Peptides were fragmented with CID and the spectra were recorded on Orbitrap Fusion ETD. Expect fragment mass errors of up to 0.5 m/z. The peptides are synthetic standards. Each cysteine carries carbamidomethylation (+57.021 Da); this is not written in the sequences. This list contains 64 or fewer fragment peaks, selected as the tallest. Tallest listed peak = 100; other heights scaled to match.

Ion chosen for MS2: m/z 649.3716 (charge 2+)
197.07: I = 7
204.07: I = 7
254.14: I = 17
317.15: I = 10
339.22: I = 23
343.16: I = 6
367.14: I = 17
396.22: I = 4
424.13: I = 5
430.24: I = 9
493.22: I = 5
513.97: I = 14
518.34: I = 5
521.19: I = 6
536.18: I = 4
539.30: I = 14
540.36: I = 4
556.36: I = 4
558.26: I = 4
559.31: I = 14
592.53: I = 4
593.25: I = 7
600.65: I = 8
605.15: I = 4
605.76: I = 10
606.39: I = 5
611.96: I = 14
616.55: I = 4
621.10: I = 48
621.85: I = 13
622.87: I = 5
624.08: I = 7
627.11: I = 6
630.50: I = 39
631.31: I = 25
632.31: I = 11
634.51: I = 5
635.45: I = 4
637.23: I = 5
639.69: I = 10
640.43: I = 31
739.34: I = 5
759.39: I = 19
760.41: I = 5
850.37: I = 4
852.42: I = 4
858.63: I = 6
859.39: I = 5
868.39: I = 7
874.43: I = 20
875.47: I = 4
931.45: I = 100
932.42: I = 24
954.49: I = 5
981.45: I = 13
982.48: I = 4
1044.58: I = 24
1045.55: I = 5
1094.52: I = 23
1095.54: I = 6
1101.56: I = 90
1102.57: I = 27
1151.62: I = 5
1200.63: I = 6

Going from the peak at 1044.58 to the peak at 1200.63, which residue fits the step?
That is a gap of 156.05, so it matches arginine (R) (residue mass 156.10).

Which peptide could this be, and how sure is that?
PRIVCLNQLGK
Assignment confidence: 95%

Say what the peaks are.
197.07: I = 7 [unassigned]
204.07: I = 7 [y2]
254.14: I = 17 [b2]
317.15: I = 10 [y3]
339.22: I = 23 [a3]
343.16: I = 6 [unassigned]
367.14: I = 17 [b3]
396.22: I = 4 [unassigned]
424.13: I = 5 [unassigned]
430.24: I = 9 [unassigned]
493.22: I = 5 [unassigned]
513.97: I = 14 [unassigned]
518.34: I = 5 [unassigned]
521.19: I = 6 [unassigned]
536.18: I = 4 [unassigned]
539.30: I = 14 [unassigned]
540.36: I = 4 [unassigned]
556.36: I = 4 [unassigned]
558.26: I = 4 [unassigned]
559.31: I = 14 [y5]
592.53: I = 4 [unassigned]
593.25: I = 7 [unassigned]
600.65: I = 8 [unassigned]
605.15: I = 4 [unassigned]
605.76: I = 10 [unassigned]
606.39: I = 5 [unassigned]
611.96: I = 14 [unassigned]
616.55: I = 4 [unassigned]
621.10: I = 48 [unassigned]
621.85: I = 13 [unassigned]
622.87: I = 5 [unassigned]
624.08: I = 7 [unassigned]
627.11: I = 6 [unassigned]
630.50: I = 39 [unassigned]
631.31: I = 25 [unassigned]
632.31: I = 11 [unassigned]
634.51: I = 5 [unassigned]
635.45: I = 4 [unassigned]
637.23: I = 5 [unassigned]
639.69: I = 10 [unassigned]
640.43: I = 31 [precursor-H2O++]
739.34: I = 5 [b6]
759.39: I = 19 [unassigned]
760.41: I = 5 [unassigned]
850.37: I = 4 [unassigned]
852.42: I = 4 [unassigned]
858.63: I = 6 [unassigned]
859.39: I = 5 [unassigned]
868.39: I = 7 [unassigned]
874.43: I = 20 [unassigned]
875.47: I = 4 [unassigned]
931.45: I = 100 [y8]
932.42: I = 24 [y8 isotope]
954.49: I = 5 [unassigned]
981.45: I = 13 [b8]
982.48: I = 4 [b8 isotope]
1044.58: I = 24 [y9]
1045.55: I = 5 [y9 isotope]
1094.52: I = 23 [b9]
1095.54: I = 6 [b9 isotope]
1101.56: I = 90 [unassigned]
1102.57: I = 27 [unassigned]
1151.62: I = 5 [b10]
1200.63: I = 6 [y10]

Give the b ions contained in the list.
b2, b3, b6, b8, b9 and b10.

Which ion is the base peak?
mz=931.45; ion=y8; description=the last 8 residues (VCLNQLGK), charge 1+

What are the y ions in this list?
y2, y3, y5, y8, y9 and y10.